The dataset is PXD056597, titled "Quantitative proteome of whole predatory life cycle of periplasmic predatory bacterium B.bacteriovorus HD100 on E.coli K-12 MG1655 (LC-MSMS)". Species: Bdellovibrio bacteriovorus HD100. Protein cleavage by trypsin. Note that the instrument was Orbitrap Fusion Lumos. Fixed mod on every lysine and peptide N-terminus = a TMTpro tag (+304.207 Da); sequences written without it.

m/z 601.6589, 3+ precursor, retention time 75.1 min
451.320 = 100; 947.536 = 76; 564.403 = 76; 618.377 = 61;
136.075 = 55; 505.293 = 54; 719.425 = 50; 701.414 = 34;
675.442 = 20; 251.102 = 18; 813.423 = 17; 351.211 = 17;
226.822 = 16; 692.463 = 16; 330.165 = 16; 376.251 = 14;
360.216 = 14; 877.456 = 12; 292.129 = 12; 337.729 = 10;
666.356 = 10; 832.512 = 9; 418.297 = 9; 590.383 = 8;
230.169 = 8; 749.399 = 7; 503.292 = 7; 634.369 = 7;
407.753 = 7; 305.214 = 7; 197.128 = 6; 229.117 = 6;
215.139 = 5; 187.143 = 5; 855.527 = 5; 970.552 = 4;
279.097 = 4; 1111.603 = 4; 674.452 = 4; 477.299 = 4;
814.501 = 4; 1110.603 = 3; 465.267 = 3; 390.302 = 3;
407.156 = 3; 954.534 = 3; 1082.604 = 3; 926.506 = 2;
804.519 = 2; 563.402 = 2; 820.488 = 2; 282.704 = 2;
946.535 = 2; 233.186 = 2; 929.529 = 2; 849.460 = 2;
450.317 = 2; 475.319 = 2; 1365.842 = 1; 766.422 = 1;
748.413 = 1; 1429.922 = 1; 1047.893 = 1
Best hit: ISEDQIFYLQSR
P(correct): 99%
Calculated mass: 1801.9535 Da
Precursor mass error: +0.8 ppm
Share of listed intensity explained: 16%
Bonds covered: 7 of 11
From protein: ABC transporter permease (sufB, Q6MRA6)
Organism: Bdellovibrio bacteriovorus
Neutral mass: 1801.955 Da
Assigned peaks: 503.292 -> y4, 666.356 -> y5, 813.423 -> y6, 926.506 -> y7, 418.297 -> b1, 634.369 -> b3, 749.399 -> b4, 877.456 -> b5, 390.302 -> a1, 849.460 -> a5, 136.075 -> imm. Y, 305.214 -> whole tag
Probable co-eluting peptide: AEITLDYQLK (3+), giving 451.320 -> y1, 505.293 -> b2, 564.403 -> y2, 618.377 -> b3, 692.463 -> y3, 719.425 -> b4, 832.512 -> b5, 855.527 -> y4, 947.536 -> b6, 970.552 -> y5, 1110.603 -> b7